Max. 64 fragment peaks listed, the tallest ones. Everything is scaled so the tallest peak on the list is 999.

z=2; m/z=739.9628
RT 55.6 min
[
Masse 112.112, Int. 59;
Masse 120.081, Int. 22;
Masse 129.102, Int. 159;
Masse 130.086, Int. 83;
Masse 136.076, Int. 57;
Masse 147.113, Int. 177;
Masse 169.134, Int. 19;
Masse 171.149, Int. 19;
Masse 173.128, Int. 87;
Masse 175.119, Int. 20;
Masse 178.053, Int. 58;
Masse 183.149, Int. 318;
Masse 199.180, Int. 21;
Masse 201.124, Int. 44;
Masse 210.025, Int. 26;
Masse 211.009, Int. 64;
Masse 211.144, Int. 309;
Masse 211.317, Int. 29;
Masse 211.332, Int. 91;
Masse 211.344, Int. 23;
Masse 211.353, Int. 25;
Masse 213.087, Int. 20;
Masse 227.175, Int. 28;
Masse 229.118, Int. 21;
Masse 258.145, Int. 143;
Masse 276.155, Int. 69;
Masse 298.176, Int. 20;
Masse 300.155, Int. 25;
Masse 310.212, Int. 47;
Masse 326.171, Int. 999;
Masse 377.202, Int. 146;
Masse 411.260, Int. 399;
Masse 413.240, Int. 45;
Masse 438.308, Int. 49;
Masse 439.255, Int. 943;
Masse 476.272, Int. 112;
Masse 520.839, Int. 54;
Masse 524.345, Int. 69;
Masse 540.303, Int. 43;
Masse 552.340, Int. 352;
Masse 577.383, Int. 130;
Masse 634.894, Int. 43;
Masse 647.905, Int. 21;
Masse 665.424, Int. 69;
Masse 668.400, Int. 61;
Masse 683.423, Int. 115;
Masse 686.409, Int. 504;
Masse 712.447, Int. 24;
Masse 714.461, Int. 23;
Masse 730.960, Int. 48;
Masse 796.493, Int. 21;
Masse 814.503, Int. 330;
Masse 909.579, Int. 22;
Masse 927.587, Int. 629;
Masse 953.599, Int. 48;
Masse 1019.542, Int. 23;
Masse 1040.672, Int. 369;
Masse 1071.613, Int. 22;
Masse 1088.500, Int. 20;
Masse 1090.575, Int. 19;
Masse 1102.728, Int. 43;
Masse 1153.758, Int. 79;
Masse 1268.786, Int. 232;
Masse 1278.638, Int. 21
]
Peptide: (+26.02)-LADLIIKPIVTEK
Estimated confidence: good, 85%
Modifications: an acetaldehyde adduct on the N-terminus
Calculated monoisotopic mass: 1477.9120 Da
Error: -0.6 ppm
Intensity explained: 90%
Bond coverage: 10 of 12
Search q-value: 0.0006
Species: Synechocystis sp.
Measured neutral mass: 1477.911 Da
Peak labels:
[
Masse 112.112, Int. 59 [a1];
Masse 120.081, Int. 22 [?];
Masse 129.102, Int. 159 [y1-H2O];
Masse 130.086, Int. 83 [y1-NH3];
Masse 136.076, Int. 57 [?];
Masse 147.113, Int. 177 [y1];
Masse 169.134, Int. 19 [?];
Masse 171.149, Int. 19 [?];
Masse 173.128, Int. 87 [int VT-CO];
Masse 175.119, Int. 20 [?];
Masse 178.053, Int. 58 [?];
Masse 183.149, Int. 318 [a2];
Masse 199.180, Int. 21 [int LI-CO];
Masse 201.124, Int. 44 [int VT];
Masse 210.025, Int. 26 [?];
Masse 211.009, Int. 64 [?];
Masse 211.144, Int. 309 [b2];
Masse 211.317, Int. 29 [?];
Masse 211.332, Int. 91 [?];
Masse 211.344, Int. 23 [?];
Masse 211.353, Int. 25 [?];
Masse 213.087, Int. 20 [?];
Masse 227.175, Int. 28 [int LI];
Masse 229.118, Int. 21 [int DL];
Masse 258.145, Int. 143 [y2-H2O];
Masse 276.155, Int. 69 [y2];
Masse 298.176, Int. 20 [a3];
Masse 300.155, Int. 25 [int ADL];
Masse 310.212, Int. 47 [int PIV];
Masse 326.171, Int. 999 [b3];
Masse 377.202, Int. 146 [y3];
Masse 411.260, Int. 399 [a4];
Masse 413.240, Int. 45 [int ADLI];
Masse 438.308, Int. 49 [int KPIV];
Masse 439.255, Int. 943 [b4];
Masse 476.272, Int. 112 [y4];
Masse 520.839, Int. 54 [y9^2];
Masse 524.345, Int. 69 [a5];
Masse 540.303, Int. 43 [int PIVTE];
Masse 552.340, Int. 352 [b5];
Masse 577.383, Int. 130 [y10^2];
Masse 634.894, Int. 43 [y11^2];
Masse 647.905, Int. 21 [?];
Masse 665.424, Int. 69 [b6];
Masse 668.400, Int. 61 [y6-H2O];
Masse 683.423, Int. 115 [?];
Masse 686.409, Int. 504 [y6];
Masse 712.447, Int. 24 [?];
Masse 714.461, Int. 23 [?];
Masse 730.960, Int. 48 [p-H2O^2];
Masse 796.493, Int. 21 [y7-H2O];
Masse 814.503, Int. 330 [y7];
Masse 909.579, Int. 22 [y8-H2O];
Masse 927.587, Int. 629 [y8];
Masse 953.599, Int. 48 [?];
Masse 1019.542, Int. 23 [?];
Masse 1040.672, Int. 369 [y9];
Masse 1071.613, Int. 22 [?];
Masse 1088.500, Int. 20 [?];
Masse 1090.575, Int. 19 [?];
Masse 1102.728, Int. 43 [b10];
Masse 1153.758, Int. 79 [y10];
Masse 1268.786, Int. 232 [y11];
Masse 1278.638, Int. 21 [?]
]

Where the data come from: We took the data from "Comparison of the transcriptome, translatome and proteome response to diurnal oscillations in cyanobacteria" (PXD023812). Origin (species): Synechocystis sp. PCC 6803 substr. GT-I. Digestion protease: trypsin. Setup: Q Exactive HF, HCD.